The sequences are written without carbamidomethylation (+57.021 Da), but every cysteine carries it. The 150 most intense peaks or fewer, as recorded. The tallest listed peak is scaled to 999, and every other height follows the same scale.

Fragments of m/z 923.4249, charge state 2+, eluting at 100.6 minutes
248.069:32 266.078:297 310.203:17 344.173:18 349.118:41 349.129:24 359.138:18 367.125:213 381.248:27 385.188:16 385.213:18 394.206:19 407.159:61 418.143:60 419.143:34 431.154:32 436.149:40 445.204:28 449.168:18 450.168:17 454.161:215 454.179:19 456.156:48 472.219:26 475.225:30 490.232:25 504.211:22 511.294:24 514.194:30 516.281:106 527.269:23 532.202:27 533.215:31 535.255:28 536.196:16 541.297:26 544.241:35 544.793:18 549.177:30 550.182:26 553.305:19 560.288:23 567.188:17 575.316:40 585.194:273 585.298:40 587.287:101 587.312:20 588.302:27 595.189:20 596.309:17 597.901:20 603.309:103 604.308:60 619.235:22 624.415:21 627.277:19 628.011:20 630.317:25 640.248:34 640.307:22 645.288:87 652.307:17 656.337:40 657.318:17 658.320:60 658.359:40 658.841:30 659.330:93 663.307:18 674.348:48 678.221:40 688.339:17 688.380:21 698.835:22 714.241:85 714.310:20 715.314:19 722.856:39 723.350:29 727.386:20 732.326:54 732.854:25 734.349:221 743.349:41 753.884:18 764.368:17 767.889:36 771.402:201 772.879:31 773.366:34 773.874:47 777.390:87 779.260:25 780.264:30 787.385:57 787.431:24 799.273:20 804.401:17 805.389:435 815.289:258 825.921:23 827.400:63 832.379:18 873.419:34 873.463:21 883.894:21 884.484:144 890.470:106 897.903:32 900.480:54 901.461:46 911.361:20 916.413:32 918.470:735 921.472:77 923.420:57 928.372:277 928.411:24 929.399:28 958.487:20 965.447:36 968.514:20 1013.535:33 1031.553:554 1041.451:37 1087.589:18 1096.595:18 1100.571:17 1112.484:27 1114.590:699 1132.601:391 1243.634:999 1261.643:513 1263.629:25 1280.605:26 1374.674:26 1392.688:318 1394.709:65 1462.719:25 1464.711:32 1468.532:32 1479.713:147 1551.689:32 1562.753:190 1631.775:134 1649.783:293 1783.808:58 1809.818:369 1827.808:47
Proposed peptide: FPGTSLMAILTEMSTSC
Certainty: 0.90
Alternative assignments: PFGTSLMAILTEMSTSC (confidence 0.05)
PTMs: only the fixed ones; Cleavages seen: 11 of 16; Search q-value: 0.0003; Protein: Liver-enriched gene 1, tandem duplicate 1 (leg1.1, A0A6P6M1F4); Position in protein: 345-361; Stretches of unproven order: F1-S5, S16-C17
Fragment ions (best match): 248.069 y2-H2O, 266.078 y2, 349.118 y3-H2O, 367.125 y3, 385.188 b4-H2O, 407.159 int(MSTS), 436.149 y4-H2O, 449.168 int(TEMS), 454.161 y4, 472.219 b5-H2O, 490.232 b5, 567.188 y5-H2O, 575.316 a6, 585.194 y5, 585.298 b6-H2O, 603.309 b6, 604.308 b6 iso1, 714.241 y6, 734.349 b7, 777.390 a8, 787.385 b8-H2O, 805.389 b8, 815.289 y7, 890.470 a9, 918.470 b9, 923.420 precursor^2, 928.372 y8, 1013.535 b10-H2O, 1031.553 b10, 1041.451 y9, 1112.484 y10, 1114.590 b11-H2O, 1132.601 b11, 1243.634 b12-H2O, 1261.643 b12, 1374.674 b13-H2O, 1392.688 b13, 1479.713 b14, 1562.753 b15-H2O, 1649.783 b16-H2O

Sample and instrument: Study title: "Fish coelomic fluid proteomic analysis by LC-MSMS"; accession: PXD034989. Digestion protease: trypsin. Instrument: timsTOF Pro.